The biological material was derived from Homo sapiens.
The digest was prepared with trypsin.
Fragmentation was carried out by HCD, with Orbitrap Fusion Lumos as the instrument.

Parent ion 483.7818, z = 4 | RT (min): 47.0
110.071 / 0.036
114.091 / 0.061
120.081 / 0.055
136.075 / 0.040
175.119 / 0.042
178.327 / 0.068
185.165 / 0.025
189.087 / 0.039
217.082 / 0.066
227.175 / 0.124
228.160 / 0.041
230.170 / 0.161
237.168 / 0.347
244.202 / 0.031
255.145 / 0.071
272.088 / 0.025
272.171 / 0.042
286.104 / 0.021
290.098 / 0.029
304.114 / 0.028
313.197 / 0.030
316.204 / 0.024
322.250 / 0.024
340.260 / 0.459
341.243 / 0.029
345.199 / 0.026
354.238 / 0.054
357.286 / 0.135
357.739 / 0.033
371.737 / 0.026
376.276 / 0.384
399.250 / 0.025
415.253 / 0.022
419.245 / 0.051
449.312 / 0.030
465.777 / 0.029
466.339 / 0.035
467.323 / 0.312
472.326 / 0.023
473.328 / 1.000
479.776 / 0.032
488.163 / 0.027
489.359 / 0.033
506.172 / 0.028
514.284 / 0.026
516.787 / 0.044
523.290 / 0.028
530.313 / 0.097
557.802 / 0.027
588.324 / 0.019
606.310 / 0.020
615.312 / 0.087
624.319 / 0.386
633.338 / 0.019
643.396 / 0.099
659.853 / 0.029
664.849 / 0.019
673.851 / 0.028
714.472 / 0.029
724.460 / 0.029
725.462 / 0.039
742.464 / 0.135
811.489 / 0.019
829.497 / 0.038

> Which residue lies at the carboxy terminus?
K (lysine).

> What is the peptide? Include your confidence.
DGK(tmt)LVSESSDVLPK(tmt)
Assignment confidence: near certain

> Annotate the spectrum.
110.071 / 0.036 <n/a>
114.091 / 0.061 <n/a>
120.081 / 0.055 <n/a>
136.075 / 0.040 <n/a>
175.119 / 0.042 <n/a>
178.327 / 0.068 <n/a>
185.165 / 0.025 <n/a>
189.087 / 0.039 <int. SE-CO>
217.082 / 0.066 <int. SE>
227.175 / 0.124 <n/a>
228.160 / 0.041 <n/a>
230.170 / 0.161 <intact tag>
237.168 / 0.347 <y(2)++>
244.202 / 0.031 <n/a>
255.145 / 0.071 <n/a>
272.088 / 0.025 <int. SSD-H2O>
272.171 / 0.042 <n/a>
286.104 / 0.021 <int. SES-H2O>
290.098 / 0.029 <int. SSD>
304.114 / 0.028 <int. SES>
313.197 / 0.030 <b(4)-H2O++>
316.204 / 0.024 <n/a>
322.250 / 0.024 <n/a>
340.260 / 0.459 <n/a>
341.243 / 0.029 <n/a>
345.199 / 0.026 <n/a>
354.238 / 0.054 <n/a>
357.286 / 0.135 <n/a>
357.739 / 0.033 <n/a>
371.737 / 0.026 <b(5)++>
376.276 / 0.384 <y(1)>
399.250 / 0.025 <n/a>
415.253 / 0.022 <b(6)++>
419.245 / 0.051 <n/a>
449.312 / 0.030 <n/a>
465.777 / 0.029 <n/a>
466.339 / 0.035 <n/a>
467.323 / 0.312 <n/a>
472.326 / 0.023 <n/a>
473.328 / 1.000 <y(2)>
479.776 / 0.032 <b(7)++>
488.163 / 0.027 <n/a>
489.359 / 0.033 <n/a>
506.172 / 0.028 <n/a>
514.284 / 0.026 <b(8)-H2O++>
516.787 / 0.044 <n/a>
523.290 / 0.028 <b(8)++>
530.313 / 0.097 <b(3)>
557.802 / 0.027 <b(9)-H2O++>
588.324 / 0.019 <n/a>
606.310 / 0.020 <n/a>
615.312 / 0.087 <b(10)-H2O++>
624.319 / 0.386 <b(10)++>
633.338 / 0.019 <n/a>
643.396 / 0.099 <b(4)>
659.853 / 0.029 <n/a>
664.849 / 0.019 <b(11)-H2O++>
673.851 / 0.028 <b(11)++>
714.472 / 0.029 <a(5)>
724.460 / 0.029 <b(5)-H2O>
725.462 / 0.039 <n/a>
742.464 / 0.135 <b(5)>
811.489 / 0.019 <b(6)-H2O>
829.497 / 0.038 <b(6)>